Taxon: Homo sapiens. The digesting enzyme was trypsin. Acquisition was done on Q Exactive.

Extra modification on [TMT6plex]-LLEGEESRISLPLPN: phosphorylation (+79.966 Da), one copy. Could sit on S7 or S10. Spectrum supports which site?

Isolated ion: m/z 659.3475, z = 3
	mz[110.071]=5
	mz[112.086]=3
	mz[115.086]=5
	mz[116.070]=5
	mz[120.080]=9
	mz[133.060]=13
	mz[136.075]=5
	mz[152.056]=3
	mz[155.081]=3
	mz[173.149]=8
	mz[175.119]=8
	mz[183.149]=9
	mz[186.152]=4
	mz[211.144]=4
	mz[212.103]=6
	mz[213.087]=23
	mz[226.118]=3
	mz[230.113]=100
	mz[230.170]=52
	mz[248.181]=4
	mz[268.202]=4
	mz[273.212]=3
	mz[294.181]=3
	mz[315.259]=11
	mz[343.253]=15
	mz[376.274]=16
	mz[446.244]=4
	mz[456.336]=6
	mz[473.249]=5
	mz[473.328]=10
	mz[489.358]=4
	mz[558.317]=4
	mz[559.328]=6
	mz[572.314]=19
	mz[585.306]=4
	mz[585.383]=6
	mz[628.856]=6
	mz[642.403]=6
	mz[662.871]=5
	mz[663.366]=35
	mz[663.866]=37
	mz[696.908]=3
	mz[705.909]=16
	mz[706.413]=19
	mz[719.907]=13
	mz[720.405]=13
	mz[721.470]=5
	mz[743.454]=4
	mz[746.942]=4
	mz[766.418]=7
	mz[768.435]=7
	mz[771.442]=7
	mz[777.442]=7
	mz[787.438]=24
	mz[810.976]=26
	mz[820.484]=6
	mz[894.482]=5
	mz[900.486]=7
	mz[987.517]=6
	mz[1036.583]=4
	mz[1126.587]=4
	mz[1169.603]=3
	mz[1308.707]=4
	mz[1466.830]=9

The modification is on S10: [TMT6plex]-LLEGEESRIS[Phospho]LPLPN. Checked against b8++ at 572.314, b9++ at 628.856 and b7 at 987.517: S10 fits, no fit for S7.

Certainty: very strong, 99%
Labelled peaks: {"112.086": "imm(R-NH3)", "133.060": "y1", "183.149": "int(LP-CO)", "211.144": "int(LP)", "212.103": "y2-H2O", "213.087": "y2-NH3", "230.113": "y2", "230.170": "whole tag", "315.259": "a1", "343.253": "b1", "456.336": "b2", "572.314": "b8++", "585.383": "b3", "628.856": "b9++", "642.403": "b4", "663.366": "b10-H3PO4++", "663.866": "b10-H3PO4++ isotope", "719.907": "b11-H3PO4++", "720.405": "b11-H3PO4++ isotope", "768.435": "b12-H3PO4++", "771.442": "b5", "900.486": "b6", "987.517": "b7", "1126.587": "b8-NH3"}